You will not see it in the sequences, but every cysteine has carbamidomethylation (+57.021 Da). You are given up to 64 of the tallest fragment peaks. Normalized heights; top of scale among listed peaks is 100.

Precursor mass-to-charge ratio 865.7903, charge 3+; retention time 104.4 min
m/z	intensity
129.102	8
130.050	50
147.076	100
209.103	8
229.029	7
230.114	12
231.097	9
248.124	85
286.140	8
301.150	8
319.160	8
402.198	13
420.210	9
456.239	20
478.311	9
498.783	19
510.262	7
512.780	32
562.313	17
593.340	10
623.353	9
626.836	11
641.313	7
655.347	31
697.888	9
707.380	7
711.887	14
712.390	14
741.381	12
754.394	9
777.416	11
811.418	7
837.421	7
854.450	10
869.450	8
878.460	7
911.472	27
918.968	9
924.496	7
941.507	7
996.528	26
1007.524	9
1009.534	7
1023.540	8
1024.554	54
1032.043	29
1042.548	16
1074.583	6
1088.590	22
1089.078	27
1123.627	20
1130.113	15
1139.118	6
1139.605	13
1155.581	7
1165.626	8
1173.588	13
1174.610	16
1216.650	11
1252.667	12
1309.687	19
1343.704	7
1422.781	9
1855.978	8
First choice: KVIHDNFGIVEGLMTTVHAITATQ
Estimated probability: 0.99
Modifications: none | Elemental formula: C115H187N31O35S | Calculated mass: 2594.3527 Da | Precursor mass error: -1.4 ppm | Matched intensity: 85% | Bonds covered: 20 of 23 | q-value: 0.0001 | Protein's organism: Homo sapiens | Precursor neutral mass: 2594.349 Da | Order taken from the database: K1-H4
Labelled peaks:
129.102	8	?
130.050	50	y1-NH3
147.076	100	y1
209.103	8	int. HA
229.029	7	?
230.114	12	y2-H2O
231.097	9	y2-NH3
248.124	85	y2
286.140	8	int. VEG
301.150	8	y3-H2O
319.160	8	y3
402.198	13	y4-H2O
420.210	9	y4
456.239	20	b8++
478.311	9	b4
498.783	19	?
510.262	7	?
512.780	32	b9++
562.313	17	b10++
593.340	10	b5
623.353	9	?
626.836	11	b11++
641.313	7	?
655.347	31	b12++
697.888	9	?
707.380	7	b6
711.887	14	b13++
712.390	14	b13++ 13C
741.381	12	y7
754.394	9	?
777.416	11	b14++
811.418	7	?
837.421	7	b7-NH3
854.450	10	b7
869.450	8	b16-H2O++
878.460	7	b16++
911.472	27	b8
918.968	9	?
924.496	7	?
941.507	7	y9
996.528	26	b18++
1007.524	9	b9-NH3
1009.534	7	?
1023.540	8	b19-NH3++
1024.554	54	b9
1032.043	29	b19++
1042.548	16	y10
1074.583	6	?
1088.590	22	b20++
1089.078	27	?
1123.627	20	b10
1130.113	15	b21-H2O++
1139.118	6	b21++
1139.605	13	?
1155.581	7	y11-H2O
1165.626	8	b22-H2O++
1173.588	13	y11
1174.610	16	b22++
1216.650	11	b23-NH3++
1252.667	12	b11
1309.687	19	b12
1343.704	7	y13
1422.781	9	b13
1855.978	8	?

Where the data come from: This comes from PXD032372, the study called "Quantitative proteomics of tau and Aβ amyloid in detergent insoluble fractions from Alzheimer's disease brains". Source species: Homo sapiens. The sample: material: frontal cortex; clinical group: Alzheimer's disease. Enzymatic digestion was performed using Lys-N. The fragmentation method was HCD, and the measurements were made on Orbitrap Eclipse.